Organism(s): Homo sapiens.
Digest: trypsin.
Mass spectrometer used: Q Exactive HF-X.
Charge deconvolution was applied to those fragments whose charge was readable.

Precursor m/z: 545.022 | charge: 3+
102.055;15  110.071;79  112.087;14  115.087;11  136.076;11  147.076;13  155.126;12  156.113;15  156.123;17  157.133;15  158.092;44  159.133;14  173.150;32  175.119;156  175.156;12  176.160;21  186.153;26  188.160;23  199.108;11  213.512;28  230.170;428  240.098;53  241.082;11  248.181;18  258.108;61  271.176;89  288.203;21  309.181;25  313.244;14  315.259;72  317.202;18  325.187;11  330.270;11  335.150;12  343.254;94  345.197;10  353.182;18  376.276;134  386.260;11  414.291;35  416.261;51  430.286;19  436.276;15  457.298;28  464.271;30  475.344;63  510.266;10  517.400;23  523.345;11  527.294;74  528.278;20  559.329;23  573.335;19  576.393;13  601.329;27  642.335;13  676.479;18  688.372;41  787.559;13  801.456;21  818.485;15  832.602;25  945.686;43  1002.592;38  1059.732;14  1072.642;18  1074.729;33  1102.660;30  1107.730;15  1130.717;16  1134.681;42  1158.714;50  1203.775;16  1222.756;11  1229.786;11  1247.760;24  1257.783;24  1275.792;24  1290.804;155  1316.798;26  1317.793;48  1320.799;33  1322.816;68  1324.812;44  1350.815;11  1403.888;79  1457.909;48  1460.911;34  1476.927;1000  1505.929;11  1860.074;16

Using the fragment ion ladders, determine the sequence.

Precursor (3+) at m/z 545.022: neutral mass 1632.044 Da.

The y series is read from the C-terminus and starts from water plus a proton (19.018):
y1 376.276: +357.258 = K(+229.16)
y2 475.344: +99.068 = V
y3 832.602: +357.258 = K(+229.16)
y4 945.686: +113.084 = L/I
y5 1074.729: +129.043 = E
y6 1203.775: +129.046 = E
y7 1290.804: +87.029 = S
The gap from the last y ion to the whole peptide (MH+) is 342.25, which corresponds to L/I with the terminal +229.16

In the b series, reading runs from the N-terminus and begins at a proton (1.007):
b1 343.254: +342.247 = L/I with the terminal +229.16
b2 430.286: +87.032 = S
b3 559.329: +129.043 = E
b4 688.372: +129.043 = E
b5 801.456: +113.084 = L/I
b6 1158.714: +357.258 = K(+229.16)
b7 1257.783: +99.069 = V
Last b ion to whole peptide (MH+, less water): 357.26 = K(+229.16)

Calculated mass 1632.043 Da; matched peptide [+229.1629]-ISEELK[+229.1629]VK[+229.1629]. The masses do not tell L from I, so that choice is not read from the ladders.

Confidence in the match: 0.99
Fragment assignments:
376.276	y1
475.344	y2
832.602	y3
945.686	y4
1074.729	y5
1203.775	y6
1290.804	y7
343.254	b1
430.286	b2
559.329	b3
688.372	b4
801.456	b5
1158.714	b6
1257.783	b7
315.259	a1
1130.717	a6
1229.786	a7
102.055	immonium E
230.170	whole tag